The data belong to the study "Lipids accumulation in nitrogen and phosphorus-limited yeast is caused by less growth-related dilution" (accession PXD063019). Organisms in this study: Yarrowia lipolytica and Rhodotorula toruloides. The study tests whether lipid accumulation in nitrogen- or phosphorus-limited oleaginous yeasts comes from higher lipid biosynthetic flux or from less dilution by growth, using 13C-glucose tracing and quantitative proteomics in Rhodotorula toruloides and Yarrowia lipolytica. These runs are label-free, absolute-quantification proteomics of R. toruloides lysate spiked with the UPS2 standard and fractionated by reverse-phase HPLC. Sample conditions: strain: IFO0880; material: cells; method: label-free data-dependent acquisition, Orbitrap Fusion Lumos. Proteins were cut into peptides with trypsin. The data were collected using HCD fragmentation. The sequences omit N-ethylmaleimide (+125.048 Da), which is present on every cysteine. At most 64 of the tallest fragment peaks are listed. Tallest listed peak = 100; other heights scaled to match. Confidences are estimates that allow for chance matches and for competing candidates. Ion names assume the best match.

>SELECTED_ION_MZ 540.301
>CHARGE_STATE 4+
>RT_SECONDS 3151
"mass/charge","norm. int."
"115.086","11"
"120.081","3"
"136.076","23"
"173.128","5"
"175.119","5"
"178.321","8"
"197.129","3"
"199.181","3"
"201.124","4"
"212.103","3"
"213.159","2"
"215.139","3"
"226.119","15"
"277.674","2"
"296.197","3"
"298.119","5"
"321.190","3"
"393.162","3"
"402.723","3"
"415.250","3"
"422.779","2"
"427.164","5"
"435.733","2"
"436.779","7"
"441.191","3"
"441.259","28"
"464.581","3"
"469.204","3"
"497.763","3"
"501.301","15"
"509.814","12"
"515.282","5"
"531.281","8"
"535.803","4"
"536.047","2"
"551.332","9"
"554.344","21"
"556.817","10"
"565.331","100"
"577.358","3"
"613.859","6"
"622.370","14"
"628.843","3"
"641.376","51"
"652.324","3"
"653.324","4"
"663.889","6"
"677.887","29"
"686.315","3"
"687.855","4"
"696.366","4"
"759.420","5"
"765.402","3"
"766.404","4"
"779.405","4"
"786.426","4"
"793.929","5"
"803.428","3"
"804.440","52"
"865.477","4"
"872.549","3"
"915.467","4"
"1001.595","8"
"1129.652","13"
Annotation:
y1: 175.119
y3: 441.259
y4: 554.344
y4 2+: 277.674
y5: 641.376
y5 2+: 321.190
y6: 804.440
y6 2+: 402.723
y8 2+: 515.282
b5: 577.358
b8: 872.549
b8 2+: 436.779
b9: 1001.595
b9 2+: 501.301
b10: 1129.652
b10 2+: 565.331
b11 2+: 613.859
b12 2+: 677.887
b13 2+: 759.420
y6-H2O: 786.426
y7-NH3: 915.467
b10-NH3 2+: 556.817
b14-H2O 2+: 793.929
parent-H2O 4+: 535.803
parent-NH3 4+: 536.047
int SI-CO: 173.128
int PV: 197.129
int SI: 201.124
int QP: 226.119
int PVV: 296.197
imm. Y: 136.076
Possible sequences: {"LGLHRPVVEQPQYSILH[+15.9949]R": "75%"}